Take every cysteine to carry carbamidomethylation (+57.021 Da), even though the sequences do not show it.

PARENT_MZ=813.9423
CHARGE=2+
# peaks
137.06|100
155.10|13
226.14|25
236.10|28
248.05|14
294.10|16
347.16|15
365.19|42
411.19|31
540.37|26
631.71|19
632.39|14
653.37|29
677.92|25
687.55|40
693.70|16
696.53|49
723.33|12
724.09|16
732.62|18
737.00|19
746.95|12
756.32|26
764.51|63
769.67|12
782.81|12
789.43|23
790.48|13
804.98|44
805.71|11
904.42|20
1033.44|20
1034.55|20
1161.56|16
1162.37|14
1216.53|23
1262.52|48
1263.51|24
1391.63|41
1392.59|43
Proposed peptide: VK(+8)ETQEDK(+8)LEGGAAK(+8) [secure]
Elemental formula: C49[13C]18H115N13[15N]6O26
Precursor mass error: +0.9 ppm
Matched intensity: 77%
Observed mass: 1625.870 Da
Order not shown by the fragments: G11-A13
Explained peaks: 137.06 -> y1-H2O+ | 155.10 -> y1+ | 226.14 -> y2+ | 236.10 -> b2+ | 347.16 -> b3-H2O+ | 365.19 -> b3+ | 411.19 -> y5+ | 540.37 -> y6+ | 631.71 -> y12++ | 653.37 -> y7+ | 696.53 -> y13++ | 723.33 -> b6+ | 737.00 -> b14++ | 764.51 -> y14++ | 789.43 -> y8+ | 790.48 -> y8+ isotope | 804.98 -> p-H2O++ | 805.71 -> p-NH3++ | 904.42 -> y9+ | 1033.44 -> y10+ | 1161.56 -> y11+ | 1162.37 -> y11+ isotope | 1216.53 -> b10+ | 1262.52 -> y12+ | 1263.51 -> y12+ isotope | 1391.63 -> y13+ | 1392.59 -> y13+ isotope

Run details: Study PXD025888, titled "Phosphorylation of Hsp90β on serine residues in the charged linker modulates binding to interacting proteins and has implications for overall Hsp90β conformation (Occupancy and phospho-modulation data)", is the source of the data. Species sampled: Homo sapiens. The peptides were measured on Orbitrap Fusion. Fragments were measured at unit resolution, so match them within 0.5 m/z.